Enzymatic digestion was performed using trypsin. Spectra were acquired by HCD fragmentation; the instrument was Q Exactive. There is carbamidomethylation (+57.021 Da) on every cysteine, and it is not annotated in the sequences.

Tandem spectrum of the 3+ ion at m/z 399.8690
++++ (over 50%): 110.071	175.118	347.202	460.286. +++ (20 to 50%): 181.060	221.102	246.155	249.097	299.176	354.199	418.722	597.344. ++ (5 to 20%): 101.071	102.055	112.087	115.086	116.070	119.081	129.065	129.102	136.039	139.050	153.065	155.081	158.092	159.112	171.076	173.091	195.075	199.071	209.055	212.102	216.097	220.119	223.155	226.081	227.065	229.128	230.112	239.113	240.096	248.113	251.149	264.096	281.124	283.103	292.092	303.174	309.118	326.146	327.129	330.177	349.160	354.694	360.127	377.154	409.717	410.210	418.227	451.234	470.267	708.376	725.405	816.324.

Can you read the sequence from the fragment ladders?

The precursor appears at m/z 399.8690 with charge 3+; its neutral mass is 1196.585 Da.

y series, reading in from the C-terminus, initial value water plus a proton (19.018):
y1 175.118: +156.100 = R
y2 246.155: +71.037 = A
y3 347.202: +101.047 = T
y4 460.286: +113.084 = L/I
y5 597.344: +137.058 = H
y6 725.405: +128.061 = Q
MH+ exceeds the last y ion by 472.19, corresponding to a gap that this step does not resolve

The steps fix (472.19 Da)QHLTAR, where a mass stands for residues that they leave open. Any L could be I.

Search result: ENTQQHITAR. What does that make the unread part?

472.19: ENTQ, 472.192 by calculation
Peptide mass: 1196.590 Da (calculated).

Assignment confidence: 0.99
Ions assigned:
ion	m/z
y1	175.118
y2	246.155
y3	347.202
y4	460.286
y5	597.344
y5 2+	299.176
y6	725.405
y1-NH3	158.092
y2-NH3	229.128
y3-NH3	330.177
y6-NH3	708.376
y6-H2O 2+	354.199
y6-NH3 2+	354.694
y7-H2O 2+	418.227
y7-NH3 2+	418.722
b2-H2O	226.081
b2-NH3	227.065
b3-H2O	327.129
a1	102.055
a2	216.097
internal TA-H2O	155.081
internal TA	173.091
internal TQ-H2O	212.102
internal HI-CO	223.155
internal TQ	230.112
internal HI	251.149
imm(Q)	101.071
imm(H)	110.071
imm(R-NH3)	112.087